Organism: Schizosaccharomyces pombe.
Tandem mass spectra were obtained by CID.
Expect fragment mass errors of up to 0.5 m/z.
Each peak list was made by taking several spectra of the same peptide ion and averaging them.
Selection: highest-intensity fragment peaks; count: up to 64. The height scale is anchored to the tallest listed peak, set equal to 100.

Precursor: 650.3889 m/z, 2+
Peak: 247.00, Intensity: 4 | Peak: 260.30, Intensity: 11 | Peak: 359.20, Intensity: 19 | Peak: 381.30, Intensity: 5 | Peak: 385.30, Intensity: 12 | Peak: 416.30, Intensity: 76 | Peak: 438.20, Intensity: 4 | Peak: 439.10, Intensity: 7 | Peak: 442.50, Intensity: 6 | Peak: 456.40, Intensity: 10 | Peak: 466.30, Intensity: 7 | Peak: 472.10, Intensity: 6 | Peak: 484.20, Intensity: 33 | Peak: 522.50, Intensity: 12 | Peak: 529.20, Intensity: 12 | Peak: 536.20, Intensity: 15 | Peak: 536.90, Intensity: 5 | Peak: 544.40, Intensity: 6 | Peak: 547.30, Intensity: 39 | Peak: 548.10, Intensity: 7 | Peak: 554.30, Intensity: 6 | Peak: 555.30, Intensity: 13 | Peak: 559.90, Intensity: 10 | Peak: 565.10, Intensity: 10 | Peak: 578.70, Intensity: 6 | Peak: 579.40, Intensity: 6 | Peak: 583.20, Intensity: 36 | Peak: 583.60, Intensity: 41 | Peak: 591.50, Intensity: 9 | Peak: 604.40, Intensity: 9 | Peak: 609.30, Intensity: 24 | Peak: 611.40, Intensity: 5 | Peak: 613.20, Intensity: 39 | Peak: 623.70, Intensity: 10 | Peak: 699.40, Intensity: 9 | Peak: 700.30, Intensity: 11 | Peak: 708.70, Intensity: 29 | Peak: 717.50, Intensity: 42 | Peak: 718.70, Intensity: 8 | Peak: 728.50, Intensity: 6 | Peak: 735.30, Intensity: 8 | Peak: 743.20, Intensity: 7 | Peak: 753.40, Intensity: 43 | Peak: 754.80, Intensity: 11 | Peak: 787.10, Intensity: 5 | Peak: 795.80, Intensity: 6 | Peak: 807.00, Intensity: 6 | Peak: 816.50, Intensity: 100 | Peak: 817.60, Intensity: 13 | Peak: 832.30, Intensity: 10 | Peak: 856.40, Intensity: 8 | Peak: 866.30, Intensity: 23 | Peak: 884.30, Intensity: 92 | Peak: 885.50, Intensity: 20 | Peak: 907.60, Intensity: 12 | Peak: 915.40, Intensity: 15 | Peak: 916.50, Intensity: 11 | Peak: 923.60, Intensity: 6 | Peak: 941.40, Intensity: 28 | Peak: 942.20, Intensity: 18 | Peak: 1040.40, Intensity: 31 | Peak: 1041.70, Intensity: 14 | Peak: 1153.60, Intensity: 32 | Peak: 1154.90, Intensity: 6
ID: GVDLVVAVMGVLK
Estimated confidence: firm, 99%
Chemical formula: C59H106N14O16S; Calculated monoisotopic mass: 1298.7632 Da; Intensity explained: 63%; Bond coverage: 8 of 12; Organism: Schizosaccharomyces pombe; Order not shown by the fragments: G1-L4, A7-V8
Assigned peaks:
- y2, 260.30
- y3, 359.20
- y4, 416.30
- y5, 547.30
- y7, 717.50
- y8, 816.50
- y9, 915.40
- b4, 385.30
- b5, 484.20
- b6, 583.20
- b8, 753.40
- b9, 884.30
- b10, 941.40
- b11, 1040.40
- b12, 1153.60
- y5-H2O, 529.20
- y7-NH3, 700.30
- b5-H2O, 466.30
- b8-H2O, 735.30
- b9-H2O, 866.30
- b10-H2O, 923.60
- a6, 555.30
- a9, 856.40
- y8 isotope, 817.60
- y9 isotope, 916.50